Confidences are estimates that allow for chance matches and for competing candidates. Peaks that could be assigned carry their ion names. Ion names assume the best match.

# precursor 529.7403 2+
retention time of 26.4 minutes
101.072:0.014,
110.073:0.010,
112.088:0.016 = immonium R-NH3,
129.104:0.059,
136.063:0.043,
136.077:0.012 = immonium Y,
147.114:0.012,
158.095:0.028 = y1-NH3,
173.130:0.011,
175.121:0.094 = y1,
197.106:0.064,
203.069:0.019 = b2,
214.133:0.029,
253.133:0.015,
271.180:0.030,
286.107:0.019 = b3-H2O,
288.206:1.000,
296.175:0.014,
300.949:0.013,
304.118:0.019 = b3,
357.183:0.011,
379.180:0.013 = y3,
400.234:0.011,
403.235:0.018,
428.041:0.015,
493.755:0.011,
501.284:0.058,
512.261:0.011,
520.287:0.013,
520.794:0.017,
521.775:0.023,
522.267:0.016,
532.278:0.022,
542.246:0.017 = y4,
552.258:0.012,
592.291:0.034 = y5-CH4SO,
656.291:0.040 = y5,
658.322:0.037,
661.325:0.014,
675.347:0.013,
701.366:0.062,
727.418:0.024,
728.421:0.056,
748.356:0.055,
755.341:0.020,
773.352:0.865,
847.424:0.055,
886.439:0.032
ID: SDTVNYGM[Oxidation]R
Confidence in the match: good
Other contenders: -
Error: +15.3 ppm
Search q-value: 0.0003
Residues whose order the peaks leave open: S1-D2, G7-M8

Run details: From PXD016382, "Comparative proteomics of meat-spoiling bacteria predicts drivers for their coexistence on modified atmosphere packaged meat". The sample: material: bacterial cells; medium: meat simulation medium; time: exponential growth phase. For digestion, trypsin was used. Fragment spectra were generated by HCD and measured on Q Exactive HF-X.